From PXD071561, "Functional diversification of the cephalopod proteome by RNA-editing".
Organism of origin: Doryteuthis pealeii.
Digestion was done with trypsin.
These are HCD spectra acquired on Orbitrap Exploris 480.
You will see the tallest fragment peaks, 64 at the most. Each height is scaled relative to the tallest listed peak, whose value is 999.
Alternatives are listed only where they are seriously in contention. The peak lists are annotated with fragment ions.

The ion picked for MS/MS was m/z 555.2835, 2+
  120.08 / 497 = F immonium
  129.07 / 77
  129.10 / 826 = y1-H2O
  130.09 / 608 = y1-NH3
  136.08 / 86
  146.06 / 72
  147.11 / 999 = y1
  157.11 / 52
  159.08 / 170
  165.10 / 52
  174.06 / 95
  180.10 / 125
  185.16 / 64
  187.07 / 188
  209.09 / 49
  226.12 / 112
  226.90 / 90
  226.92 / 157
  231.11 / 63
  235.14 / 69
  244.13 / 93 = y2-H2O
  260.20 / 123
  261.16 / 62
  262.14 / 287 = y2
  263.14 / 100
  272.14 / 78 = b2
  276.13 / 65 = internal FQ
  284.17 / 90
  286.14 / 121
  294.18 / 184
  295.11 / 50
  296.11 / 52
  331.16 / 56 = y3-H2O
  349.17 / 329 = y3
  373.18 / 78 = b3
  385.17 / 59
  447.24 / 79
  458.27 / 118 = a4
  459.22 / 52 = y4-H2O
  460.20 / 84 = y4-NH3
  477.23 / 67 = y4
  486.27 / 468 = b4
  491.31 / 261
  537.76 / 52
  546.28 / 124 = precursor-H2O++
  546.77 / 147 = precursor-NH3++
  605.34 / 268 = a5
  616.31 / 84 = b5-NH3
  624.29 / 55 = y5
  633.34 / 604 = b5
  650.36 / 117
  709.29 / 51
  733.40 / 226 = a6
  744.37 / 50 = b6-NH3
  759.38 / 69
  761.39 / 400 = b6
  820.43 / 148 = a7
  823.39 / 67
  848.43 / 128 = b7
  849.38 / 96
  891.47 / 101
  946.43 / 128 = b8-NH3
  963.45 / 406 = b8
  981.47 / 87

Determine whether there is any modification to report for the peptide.
The answer is no.

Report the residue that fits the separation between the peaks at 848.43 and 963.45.
Here the gap is 115.02, a match for aspartate (D) with its residue mass of 115.03.

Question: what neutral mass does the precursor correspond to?
(m/z − 1.00728) × 2 = 1108.552 Da.

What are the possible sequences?
RDTLFQSDK
Probability: 0.99